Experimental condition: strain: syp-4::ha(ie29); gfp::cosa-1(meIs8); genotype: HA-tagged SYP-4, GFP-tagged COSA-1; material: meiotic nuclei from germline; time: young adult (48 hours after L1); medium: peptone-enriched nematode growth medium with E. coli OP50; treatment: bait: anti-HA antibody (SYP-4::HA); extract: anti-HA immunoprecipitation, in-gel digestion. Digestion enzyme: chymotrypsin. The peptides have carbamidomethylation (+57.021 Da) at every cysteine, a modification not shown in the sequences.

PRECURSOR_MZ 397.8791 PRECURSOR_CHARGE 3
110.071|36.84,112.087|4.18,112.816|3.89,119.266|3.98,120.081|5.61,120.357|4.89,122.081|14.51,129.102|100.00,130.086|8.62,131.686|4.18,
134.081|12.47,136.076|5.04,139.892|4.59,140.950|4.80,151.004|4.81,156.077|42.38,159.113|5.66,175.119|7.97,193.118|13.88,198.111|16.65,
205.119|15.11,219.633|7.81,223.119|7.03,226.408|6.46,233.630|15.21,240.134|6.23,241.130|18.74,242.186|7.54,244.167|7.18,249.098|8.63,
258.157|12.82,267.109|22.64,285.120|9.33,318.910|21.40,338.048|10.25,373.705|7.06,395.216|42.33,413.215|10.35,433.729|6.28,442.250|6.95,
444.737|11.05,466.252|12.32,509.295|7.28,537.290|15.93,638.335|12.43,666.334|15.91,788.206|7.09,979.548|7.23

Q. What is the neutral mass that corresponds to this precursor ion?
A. Take the m/z, subtract 1.00728, multiply what remains by 3, and you get 1190.615 Da.

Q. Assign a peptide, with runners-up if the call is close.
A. TRHAAEIKEH - 0.99

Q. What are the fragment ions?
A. [(156.08, "y1"), (285.12, "y2"), (413.22, "y3"), (258.16, "b2"), (395.22, "b3"), (198.11, "b3(2+)"), (466.25, "b4"), (233.63, "b4(2+)"), (537.29, "b5"), (666.33, "b6"), (267.11, "y2-H2O"), (241.13, "b2-NH3"), (509.30, "a5"), (638.34, "a6"), (242.19, "internal IK"), (110.07, "imm H"), (112.09, "imm R-NH3")]

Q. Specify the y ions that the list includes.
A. y1, y2 and y3.

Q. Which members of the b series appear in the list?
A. b2, b3, b4, b5 and b6.

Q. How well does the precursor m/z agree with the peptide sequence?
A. Since the calculated m/z is 397.8791, the error works out to -0.1 ppm.